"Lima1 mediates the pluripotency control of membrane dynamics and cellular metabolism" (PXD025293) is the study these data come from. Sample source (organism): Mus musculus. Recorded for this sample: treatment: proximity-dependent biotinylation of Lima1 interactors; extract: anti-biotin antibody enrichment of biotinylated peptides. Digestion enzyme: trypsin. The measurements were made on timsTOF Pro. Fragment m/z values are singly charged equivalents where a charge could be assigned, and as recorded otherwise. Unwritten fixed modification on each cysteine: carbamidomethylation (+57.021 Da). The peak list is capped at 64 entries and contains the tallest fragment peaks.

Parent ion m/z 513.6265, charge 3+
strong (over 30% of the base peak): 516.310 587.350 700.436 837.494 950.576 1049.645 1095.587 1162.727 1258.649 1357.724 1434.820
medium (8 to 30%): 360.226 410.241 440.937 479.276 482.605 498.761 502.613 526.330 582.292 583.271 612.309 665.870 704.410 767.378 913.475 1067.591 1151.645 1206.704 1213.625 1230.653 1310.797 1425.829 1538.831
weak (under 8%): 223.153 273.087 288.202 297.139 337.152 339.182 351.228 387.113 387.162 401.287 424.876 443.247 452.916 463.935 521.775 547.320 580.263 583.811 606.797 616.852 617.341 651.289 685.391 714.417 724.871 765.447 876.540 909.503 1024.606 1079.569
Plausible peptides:
1. NDFLVLHLADLIR - almost certain, 99%
Elemental formula: C71H115N19O19
Calculated mass: 1537.8617 Da
Error: -2.6 ppm
Bonds covered: 9 of 12
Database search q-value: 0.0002
Organism: Mus musculus
Measured neutral mass: 1537.858 Da
Assigned peaks:
288.202 y2
360.226 int FLV
401.287 y3
410.241 y7-H2O^2
516.310 y4
587.350 y5
617.341 b11-H2O^2
700.436 y6
704.410 y12-NH3^2
837.494 y7
950.576 y8
1049.645 y9
1162.727 y10